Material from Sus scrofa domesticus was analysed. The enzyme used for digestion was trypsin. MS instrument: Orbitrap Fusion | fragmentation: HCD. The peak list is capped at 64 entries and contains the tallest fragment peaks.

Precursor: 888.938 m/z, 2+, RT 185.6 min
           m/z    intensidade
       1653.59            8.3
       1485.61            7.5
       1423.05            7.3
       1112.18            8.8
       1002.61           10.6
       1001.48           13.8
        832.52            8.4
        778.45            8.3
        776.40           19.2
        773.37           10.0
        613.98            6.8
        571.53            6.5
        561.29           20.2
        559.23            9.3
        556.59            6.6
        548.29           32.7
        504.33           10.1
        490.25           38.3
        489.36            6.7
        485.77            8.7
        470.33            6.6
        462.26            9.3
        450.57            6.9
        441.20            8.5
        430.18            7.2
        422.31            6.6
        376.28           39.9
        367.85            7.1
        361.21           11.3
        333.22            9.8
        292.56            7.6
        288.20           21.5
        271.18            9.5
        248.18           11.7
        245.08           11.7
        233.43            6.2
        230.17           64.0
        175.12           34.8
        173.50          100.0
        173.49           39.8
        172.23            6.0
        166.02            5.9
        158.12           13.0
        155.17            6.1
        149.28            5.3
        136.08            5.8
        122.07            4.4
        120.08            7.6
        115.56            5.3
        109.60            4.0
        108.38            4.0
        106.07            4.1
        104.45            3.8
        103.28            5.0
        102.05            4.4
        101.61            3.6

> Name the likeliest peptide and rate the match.
(tmt)-MEAPDLDLDMELR 0.99

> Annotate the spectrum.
{"E immonium": 102.05, "y1": 175.12, "intact tag": 230.17, "y2-17": 271.18, "y2": 288.20, "a1": 333.22, "b1": 361.21, "PDLD internal": 441.20, "a2": 462.26, "b2": 490.25, "y4": 548.29, "b3": 561.29, "b5": 773.37, "y6": 776.40, "b7": 1001.48}

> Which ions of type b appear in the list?
b1, b2, b3, b5 and b7.

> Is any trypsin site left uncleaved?
It has none.

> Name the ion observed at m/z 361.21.
m/z 361.21 corresponds to b1, i.e. the first residue (M), charge 1+.

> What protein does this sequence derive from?
Titin (A0A480SN35), residues 17712 to 17724 (not unique: other genes encoding it, 20).